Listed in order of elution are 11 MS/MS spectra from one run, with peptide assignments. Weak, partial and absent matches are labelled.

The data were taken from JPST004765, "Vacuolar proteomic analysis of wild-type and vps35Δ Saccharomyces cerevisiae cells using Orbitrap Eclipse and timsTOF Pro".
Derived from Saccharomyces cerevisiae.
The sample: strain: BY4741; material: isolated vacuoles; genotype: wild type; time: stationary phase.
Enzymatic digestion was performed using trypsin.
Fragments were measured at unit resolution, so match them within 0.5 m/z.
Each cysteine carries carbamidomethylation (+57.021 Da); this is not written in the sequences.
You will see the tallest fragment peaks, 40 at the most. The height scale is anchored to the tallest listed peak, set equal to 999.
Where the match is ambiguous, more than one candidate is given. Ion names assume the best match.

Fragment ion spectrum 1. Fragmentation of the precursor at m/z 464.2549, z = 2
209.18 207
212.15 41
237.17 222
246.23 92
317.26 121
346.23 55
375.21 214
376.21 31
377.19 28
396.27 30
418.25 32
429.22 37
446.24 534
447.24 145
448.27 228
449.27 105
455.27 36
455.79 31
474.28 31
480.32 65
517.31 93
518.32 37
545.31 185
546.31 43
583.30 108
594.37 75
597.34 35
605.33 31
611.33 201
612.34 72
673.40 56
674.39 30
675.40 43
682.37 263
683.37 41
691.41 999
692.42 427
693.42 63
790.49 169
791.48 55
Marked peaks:
m/z 246.23: y(2)
m/z 317.26: y(3)
m/z 480.32: y(4)
m/z 691.41: y(6)
m/z 346.23: y(6)++
m/z 790.49: y(7)
m/z 237.17: b(2)
m/z 448.27: b(4)
m/z 611.33: b(5)
m/z 682.37: b(6)
m/z 673.40: y(6)-H2O
m/z 209.18: a(2)
m/z 583.30: a(5)
m/z 455.27: prec-H2O++
m/z 612.34: b(5) 13C
m/z 683.37: b(6) 13C
m/z 692.42: y(6) 13C
m/z 791.48: y(7) 13C
Sequences that fit:
1. HVPNYAVK (confidence 99%)
Formula: C43H66N12O11
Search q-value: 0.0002
Observed mass: 926.495 Da
Termini: one end was not made by the enzyme

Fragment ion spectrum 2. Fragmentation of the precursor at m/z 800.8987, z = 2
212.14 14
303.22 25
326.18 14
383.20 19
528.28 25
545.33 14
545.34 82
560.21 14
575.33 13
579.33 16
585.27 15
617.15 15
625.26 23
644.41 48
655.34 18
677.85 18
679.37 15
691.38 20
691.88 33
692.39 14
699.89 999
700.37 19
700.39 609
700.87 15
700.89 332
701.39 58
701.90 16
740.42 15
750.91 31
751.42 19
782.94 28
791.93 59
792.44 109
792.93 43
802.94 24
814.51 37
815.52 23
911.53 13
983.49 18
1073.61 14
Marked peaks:
m/z 303.22: y(2)
m/z 545.34: y(4)
m/z 644.41: y(5)
m/z 814.51: y(7)
m/z 699.89: y(13)++
m/z 791.93: prec-H2O++
m/z 815.52: y(7) 13C
Sequences that fit:
1. TTPNNGSDGIVEIQR (confidence 99%)
Formula: C65H109N21O26
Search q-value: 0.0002
Observed mass: 1599.783 Da
Termini: one end was not made by the enzyme

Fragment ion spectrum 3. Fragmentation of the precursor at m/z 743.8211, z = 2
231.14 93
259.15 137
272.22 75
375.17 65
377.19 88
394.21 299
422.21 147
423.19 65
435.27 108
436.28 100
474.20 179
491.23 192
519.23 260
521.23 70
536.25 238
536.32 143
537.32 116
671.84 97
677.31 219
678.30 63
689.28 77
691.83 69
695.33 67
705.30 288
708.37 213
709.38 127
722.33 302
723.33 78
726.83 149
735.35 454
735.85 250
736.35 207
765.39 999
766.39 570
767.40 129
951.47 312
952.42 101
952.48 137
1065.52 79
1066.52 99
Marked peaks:
m/z 272.22: y(2)
m/z 435.27: y(3)
m/z 708.37: y(6)
m/z 765.39: y(7)
m/z 951.47: y(8)
m/z 1065.52: y(9)
m/z 671.84: y(11)++
m/z 259.15: b(3)
m/z 422.21: b(4)
m/z 722.33: b(6)
m/z 519.23: b(5)-NH3
m/z 705.30: b(6)-NH3
m/z 231.14: a(3)
m/z 394.21: a(4)
m/z 536.25: b(5) or y(4)
m/z 709.38: y(6) 13C
m/z 723.33: b(6) 13C
m/z 766.39: y(7) 13C
m/z 952.42: y(8) 13C
Sequences that fit:
1. SGNYNWGGDTYPR (confidence 99%)
Formula: C65H87N19O22
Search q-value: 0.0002
Observed mass: 1485.628 Da
Termini: one end was not made by the enzyme

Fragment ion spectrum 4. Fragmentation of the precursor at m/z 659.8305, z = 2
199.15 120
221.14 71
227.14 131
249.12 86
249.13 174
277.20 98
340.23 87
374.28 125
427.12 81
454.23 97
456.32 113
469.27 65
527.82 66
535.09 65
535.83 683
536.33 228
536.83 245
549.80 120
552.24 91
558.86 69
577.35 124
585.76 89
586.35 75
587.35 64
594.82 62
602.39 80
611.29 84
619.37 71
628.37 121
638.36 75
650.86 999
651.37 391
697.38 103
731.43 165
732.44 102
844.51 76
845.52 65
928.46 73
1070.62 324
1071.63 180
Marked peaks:
m/z 374.28: y(3)
m/z 602.39: y(5)
m/z 731.43: y(6)
m/z 844.51: y(7)
m/z 1070.62: y(9)
m/z 535.83: y(9)++
m/z 586.35: y(10)++
m/z 249.13: b(2)
m/z 456.32: y(4)-NH3
m/z 577.35: y(10)-H2O++
m/z 928.46: b(8)-NH3
m/z 221.14: a(2)
m/z 650.86: prec-H2O++
m/z 732.44: y(6) 13C
m/z 1071.63: y(9) 13C
Sequences that fit:
1. M[+15.9949]TPELEEVNLK (confidence 99%)
Formula: C56H95N13O21S
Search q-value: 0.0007
Observed mass: 1317.646 Da
Termini: one end was not made by the enzyme

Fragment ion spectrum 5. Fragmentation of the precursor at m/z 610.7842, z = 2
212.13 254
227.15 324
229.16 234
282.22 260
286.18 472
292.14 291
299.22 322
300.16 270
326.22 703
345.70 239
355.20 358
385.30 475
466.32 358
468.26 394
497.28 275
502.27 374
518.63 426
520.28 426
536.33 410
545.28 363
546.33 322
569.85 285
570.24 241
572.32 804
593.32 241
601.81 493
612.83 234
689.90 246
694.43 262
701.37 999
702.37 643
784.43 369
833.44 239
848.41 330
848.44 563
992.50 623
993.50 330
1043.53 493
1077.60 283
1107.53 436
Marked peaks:
m/z 227.15: y(2)
m/z 326.22: y(3)
m/z 572.32: y(5)
m/z 701.37: y(6)
m/z 848.44: y(7)
m/z 468.26: y(8)++
m/z 992.50: y(9)
m/z 1107.53: y(10)
m/z 229.16: b(2)
m/z 286.18: b(3)
m/z 520.28: b(5)
m/z 212.13: b(2)-NH3
m/z 355.20: b(4)-H2O
m/z 502.27: b(5)-H2O
m/z 601.81: prec-H2O++
m/z 993.50: y(9) 13C
Sequences that fit:
1. LDGSFEM[+15.9949]VVAH (confidence 99%)
Formula: C53H81N13O18S
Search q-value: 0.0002
Observed mass: 1219.554 Da
Termini: one end was not made by the enzyme

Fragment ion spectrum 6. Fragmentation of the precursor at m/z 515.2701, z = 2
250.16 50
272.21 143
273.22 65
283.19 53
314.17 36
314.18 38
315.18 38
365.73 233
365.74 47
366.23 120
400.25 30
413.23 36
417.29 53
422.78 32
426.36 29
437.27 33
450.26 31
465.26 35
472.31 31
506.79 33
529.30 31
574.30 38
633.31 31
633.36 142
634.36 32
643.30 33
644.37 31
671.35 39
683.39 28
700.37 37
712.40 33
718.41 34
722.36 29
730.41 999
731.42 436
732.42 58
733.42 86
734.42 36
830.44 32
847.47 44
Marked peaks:
m/z 417.29: y(3)
m/z 633.36: y(5)
m/z 730.41: y(6)
m/z 365.73: y(6)++
m/z 400.25: y(3)-NH3
m/z 529.30: y(4)-NH3
m/z 712.40: y(6)-H2O
m/z 272.21: a(2)
m/z 634.36: y(5) 13C
m/z 731.42: y(6) 13C
Sequences that fit:
1. WLPSEIER (confidence 98%)
Formula: C47H72N12O14
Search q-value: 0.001
Observed mass: 1028.526 Da
Termini: one end was not made by the enzyme

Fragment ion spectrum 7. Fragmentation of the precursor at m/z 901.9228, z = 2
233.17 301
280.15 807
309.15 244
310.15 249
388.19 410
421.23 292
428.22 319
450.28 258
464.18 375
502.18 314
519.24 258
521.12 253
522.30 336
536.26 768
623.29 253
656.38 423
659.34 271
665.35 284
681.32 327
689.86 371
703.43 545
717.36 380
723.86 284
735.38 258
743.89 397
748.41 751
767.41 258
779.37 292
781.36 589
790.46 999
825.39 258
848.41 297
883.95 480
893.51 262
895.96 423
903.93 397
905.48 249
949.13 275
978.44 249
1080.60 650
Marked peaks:
m/z 450.28: y(3)
m/z 703.43: y(6)
m/z 790.46: y(7)
m/z 978.44: y(9)
m/z 748.41: y(14)++
m/z 421.23: b(3)
m/z 536.26: b(4)
m/z 623.29: b(5)
m/z 825.39: b(7)
m/z 519.24: b(4)-NH3
m/z 280.15: a(2)
Sequences that fit:
1. CFLDSTTSTSGPVFQR (confidence 99%)
Formula: C77H119N21O27S
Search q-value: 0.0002
Observed mass: 1801.831 Da
Termini: one end was not made by the enzyme

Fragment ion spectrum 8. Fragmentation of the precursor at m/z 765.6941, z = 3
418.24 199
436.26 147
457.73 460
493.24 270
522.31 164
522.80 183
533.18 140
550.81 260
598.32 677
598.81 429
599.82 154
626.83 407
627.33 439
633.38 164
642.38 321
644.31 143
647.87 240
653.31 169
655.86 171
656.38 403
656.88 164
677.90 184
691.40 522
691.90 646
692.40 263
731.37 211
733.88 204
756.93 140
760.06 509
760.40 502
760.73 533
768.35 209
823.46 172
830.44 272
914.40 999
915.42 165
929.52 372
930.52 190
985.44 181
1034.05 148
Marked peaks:
m/z 418.24: y(3)
m/z 914.40: y(7)
m/z 457.73: y(7)++
m/z 985.44: y(8)
m/z 493.24: y(8)++
m/z 598.32: y(10)++
m/z 626.83: y(11)++
m/z 731.37: b(6)
m/z 830.44: b(7)
m/z 929.52: b(8)
m/z 522.31: b(9)++
m/z 550.81: b(10)++
m/z 655.86: b(12)++
m/z 691.40: b(13)++
m/z 760.06: prec-H2O+++
m/z 915.42: y(7) 13C
m/z 930.52: b(8) 13C
Sequences that fit:
1. TEGKWEVVNGPLAFDSM[+15.9949]ENR (confidence 90%)
Formula: C99H151N27O34S
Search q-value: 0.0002
Observed mass: 2294.060 Da
Termini: one end was not made by the enzyme

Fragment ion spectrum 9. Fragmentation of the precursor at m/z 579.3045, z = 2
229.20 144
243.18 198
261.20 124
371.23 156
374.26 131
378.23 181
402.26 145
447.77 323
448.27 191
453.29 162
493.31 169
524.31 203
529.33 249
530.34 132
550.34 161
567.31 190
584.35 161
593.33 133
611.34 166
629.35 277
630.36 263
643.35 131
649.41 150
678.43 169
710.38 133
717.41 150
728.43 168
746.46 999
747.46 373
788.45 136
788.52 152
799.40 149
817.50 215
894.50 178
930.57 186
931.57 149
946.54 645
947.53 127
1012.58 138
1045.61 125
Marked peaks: none made
Sequences that fit: not identified
Observed mass: 1156.594 Da

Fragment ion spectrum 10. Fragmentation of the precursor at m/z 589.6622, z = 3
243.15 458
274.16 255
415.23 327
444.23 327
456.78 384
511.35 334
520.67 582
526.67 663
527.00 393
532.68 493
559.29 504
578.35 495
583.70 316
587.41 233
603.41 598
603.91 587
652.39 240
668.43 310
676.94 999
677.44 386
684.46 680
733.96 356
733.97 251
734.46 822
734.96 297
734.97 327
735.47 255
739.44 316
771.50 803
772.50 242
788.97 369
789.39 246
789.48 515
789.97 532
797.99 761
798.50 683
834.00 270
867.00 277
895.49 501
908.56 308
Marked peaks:
m/z 587.41: y(5)
m/z 684.46: y(6)
m/z 771.50: y(7)
m/z 908.56: y(8)
m/z 511.35: y(9)++
m/z 603.41: y(11)++
m/z 676.94: y(12)++
m/z 733.96: y(13)++
m/z 797.99: y(14)++
m/z 532.68: y(14)+++
m/z 415.23: b(4)
m/z 789.39: y(14)-H2O++ or y(14)-NH3++
m/z 583.70: prec-H2O+++
m/z 772.50: y(7) 13C
Sequences that fit:
1. TAQNFAIIHSPIDVLK (confidence 99%)
Formula: C81H131N21O23
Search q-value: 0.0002
Observed mass: 1765.965 Da
Termini: one end was not made by the enzyme

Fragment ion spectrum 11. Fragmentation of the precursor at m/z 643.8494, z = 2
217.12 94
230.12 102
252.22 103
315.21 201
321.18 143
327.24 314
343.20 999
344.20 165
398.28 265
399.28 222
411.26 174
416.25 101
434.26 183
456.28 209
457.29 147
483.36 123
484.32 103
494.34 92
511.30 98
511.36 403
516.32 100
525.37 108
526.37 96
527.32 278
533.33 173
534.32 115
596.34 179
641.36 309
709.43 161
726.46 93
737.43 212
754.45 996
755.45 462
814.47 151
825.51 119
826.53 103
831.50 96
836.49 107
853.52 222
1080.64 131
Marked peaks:
m/z 321.18: y(3)
m/z 434.26: y(4)
m/z 533.33: y(5)
m/z 831.50: y(8)
m/z 230.12: b(2)
m/z 343.20: b(3)
m/z 456.28: b(4)
m/z 527.32: b(5)
m/z 641.36: b(6)
m/z 754.45: b(7)
m/z 853.52: b(8)
m/z 1080.64: b(10)
m/z 416.25: y(4)-H2O
m/z 516.32: y(5)-NH3
m/z 814.47: y(8)-NH3
m/z 737.43: b(7)-NH3
m/z 836.49: b(8)-NH3
m/z 315.21: a(3)
m/z 726.46: a(7)
m/z 825.51: a(8)
m/z 755.45: b(7) 13C
Sequences that fit:
1. NDLLANIVLNST (confidence 99%)
Formula: C55H95N15O20
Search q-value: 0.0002
Observed mass: 1285.684 Da
Termini: one end was not made by the enzyme